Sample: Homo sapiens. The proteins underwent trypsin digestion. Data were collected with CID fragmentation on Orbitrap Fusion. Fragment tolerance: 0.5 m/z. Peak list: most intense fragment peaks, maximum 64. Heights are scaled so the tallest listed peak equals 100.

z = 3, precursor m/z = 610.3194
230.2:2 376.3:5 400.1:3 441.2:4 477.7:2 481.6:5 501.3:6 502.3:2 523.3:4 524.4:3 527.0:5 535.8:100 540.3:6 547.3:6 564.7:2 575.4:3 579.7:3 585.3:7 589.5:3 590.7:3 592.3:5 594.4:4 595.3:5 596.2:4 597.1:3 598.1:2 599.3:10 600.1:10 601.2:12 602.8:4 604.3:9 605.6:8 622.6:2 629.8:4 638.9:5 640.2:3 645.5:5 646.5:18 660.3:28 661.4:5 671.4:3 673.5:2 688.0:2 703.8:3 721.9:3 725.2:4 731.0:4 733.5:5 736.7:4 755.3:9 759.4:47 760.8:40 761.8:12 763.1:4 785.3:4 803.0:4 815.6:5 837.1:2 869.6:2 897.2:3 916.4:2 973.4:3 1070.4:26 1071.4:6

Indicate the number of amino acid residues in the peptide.
14 residues in total.

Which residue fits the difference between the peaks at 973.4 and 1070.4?
The spacing comes out at 97.0. That corresponds to proline (P), residue mass 97.1.

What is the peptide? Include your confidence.
#1 [TMT6plex]-MSVIVPGMNMVHER, probability 0.99

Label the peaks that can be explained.
y3 +HER at 441.2 | y4 +V at 540.3 | y5 +M at 671.4 | y6 +N at 785.3 | y7 +M at 916.4 | y8 +G at 973.4 | y9 +P at 1070.4 | y9++ at 535.8 | y10++ +V at 585.3 | b3 +[TMT6plex]-MSV at 547.3 | b4 +I at 660.3 | b5 +V at 759.4 | b12-NH3++ at 755.3 | p-H2O+++ at 604.3 | b4 M+1 at 661.4 | y9 M+1 at 1071.4